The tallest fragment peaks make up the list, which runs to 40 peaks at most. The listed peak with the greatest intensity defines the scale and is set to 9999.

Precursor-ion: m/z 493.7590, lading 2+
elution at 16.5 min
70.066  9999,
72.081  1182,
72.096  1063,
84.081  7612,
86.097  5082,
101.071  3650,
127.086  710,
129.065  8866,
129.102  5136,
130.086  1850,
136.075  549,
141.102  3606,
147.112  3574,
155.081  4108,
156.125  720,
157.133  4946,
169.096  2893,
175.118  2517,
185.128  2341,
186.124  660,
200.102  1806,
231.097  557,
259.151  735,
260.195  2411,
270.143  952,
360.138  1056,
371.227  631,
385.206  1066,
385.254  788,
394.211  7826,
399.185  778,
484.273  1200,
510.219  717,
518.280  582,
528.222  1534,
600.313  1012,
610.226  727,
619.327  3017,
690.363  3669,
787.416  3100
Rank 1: GAAPATEELK (confidence 0.99)
Mods: none | Theoretical neutral mass: 985.5080 Da | Precursor mass error: -4.6 ppm | Explained intensity: 76% | Protein's organism: Nitrospira moscoviensis | Neutral mass: 985.503 Da
Annotated peaks:
70.066,imm P
84.081,imm K-NH3
86.097,imm L/I
101.071,a2
129.065,b2
129.102,y1-H2O
130.086,y1-NH3
141.102,internal AP-CO
147.112,y1
169.096,internal AP
200.102,b3
231.097,internal TE
260.195,y2
270.143,internal PAT
360.138,internal TEE
371.227,y3-H2O
385.206,y7-H2O++
394.211,y7++
399.185,internal PATE
518.280,y4
619.327,y5
690.363,y6
787.416,y7

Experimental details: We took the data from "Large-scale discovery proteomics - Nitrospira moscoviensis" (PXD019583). In terms of species, the sample is from Nitrospira moscoviensis. Conditions of this sample: run type: fraction series; strain: M-1; genome: NZ_CP011801.1; material: cells; medium: NOB mineral salts medium with nitrite; setting: membrane bioreactor, steady state; extract: soluble protein fraction, high pH reversed-phase fractionated; fraction: high pH fraction 1. Proteins were cut into peptides with trypsin. Spectra from Q Exactive.